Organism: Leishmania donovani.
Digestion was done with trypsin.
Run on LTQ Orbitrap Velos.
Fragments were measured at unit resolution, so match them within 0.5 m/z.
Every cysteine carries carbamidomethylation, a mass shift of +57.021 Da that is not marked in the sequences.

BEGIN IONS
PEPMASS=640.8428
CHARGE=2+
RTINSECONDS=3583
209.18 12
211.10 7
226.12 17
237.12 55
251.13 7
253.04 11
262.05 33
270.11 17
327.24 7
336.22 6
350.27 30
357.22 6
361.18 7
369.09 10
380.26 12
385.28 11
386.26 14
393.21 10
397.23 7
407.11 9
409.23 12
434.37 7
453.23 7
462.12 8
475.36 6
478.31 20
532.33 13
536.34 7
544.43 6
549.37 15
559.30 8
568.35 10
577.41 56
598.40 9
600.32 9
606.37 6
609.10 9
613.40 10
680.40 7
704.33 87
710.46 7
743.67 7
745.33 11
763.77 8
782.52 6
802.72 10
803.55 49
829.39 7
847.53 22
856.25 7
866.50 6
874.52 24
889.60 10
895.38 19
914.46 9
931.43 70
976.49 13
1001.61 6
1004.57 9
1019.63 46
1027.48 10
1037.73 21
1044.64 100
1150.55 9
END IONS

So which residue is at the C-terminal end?
The residue is arginine (R).

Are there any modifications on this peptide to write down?
No modification to report.

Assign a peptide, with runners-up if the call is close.
VHLQVGNVGDSR, 99%

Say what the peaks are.
a2 (209.18), b2 (237.12), y2 (262.05), b3 (350.27), y4 (434.37), b4 (478.31), a5 (549.37), b5-H2O (559.30), b5 (577.41), a6 (606.37), y7 (704.33), y8 (803.55), b8-H2O (829.39), b8 (847.53), y9-NH3 (914.46), y9 (931.43), b10-H2O (1001.61), b10 (1019.63), y10-NH3 (1027.48), y10 (1044.64)

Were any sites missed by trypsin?
Missed cleavages: none.